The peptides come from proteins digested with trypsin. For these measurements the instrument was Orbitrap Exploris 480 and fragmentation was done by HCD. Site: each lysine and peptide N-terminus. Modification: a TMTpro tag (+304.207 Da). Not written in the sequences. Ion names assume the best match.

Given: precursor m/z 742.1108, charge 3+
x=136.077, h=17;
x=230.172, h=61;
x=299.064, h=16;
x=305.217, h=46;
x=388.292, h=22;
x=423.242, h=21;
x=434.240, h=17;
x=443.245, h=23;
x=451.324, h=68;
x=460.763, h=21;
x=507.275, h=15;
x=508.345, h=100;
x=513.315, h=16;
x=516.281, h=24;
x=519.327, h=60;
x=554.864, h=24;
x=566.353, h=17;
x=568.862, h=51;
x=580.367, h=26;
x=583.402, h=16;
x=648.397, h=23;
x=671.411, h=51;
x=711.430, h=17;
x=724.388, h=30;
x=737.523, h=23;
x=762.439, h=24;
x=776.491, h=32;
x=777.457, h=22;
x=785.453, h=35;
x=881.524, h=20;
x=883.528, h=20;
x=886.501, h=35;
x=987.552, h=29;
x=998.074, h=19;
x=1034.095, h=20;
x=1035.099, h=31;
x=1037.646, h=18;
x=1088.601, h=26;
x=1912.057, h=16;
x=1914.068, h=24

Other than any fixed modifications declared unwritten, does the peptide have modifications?
No, none.

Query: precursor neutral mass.
In daltons, 2223.311, from (m/z − 1.00728) × 3.

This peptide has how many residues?
It has 11 residues.

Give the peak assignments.
y1 +K at 451.32, y2 +G at 508.35, y3 +Y at 671.41, y4 +N at 785.45, y5 +T at 886.50, y6 +T at 987.55, y7 +T at 1088.60, b1 +K at 737.52, b3 +WN at 1037.65, b3 2+ at 519.33, b4 2+ +V at 568.86, b8 2+ at 777.46, b7-H2O 2+ at 711.43, immonium Y at 136.08, tag ion at 305.22

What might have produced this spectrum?
KWNVTTTNYGK
Confidence in the match: 0.99
Other contenders: nothing close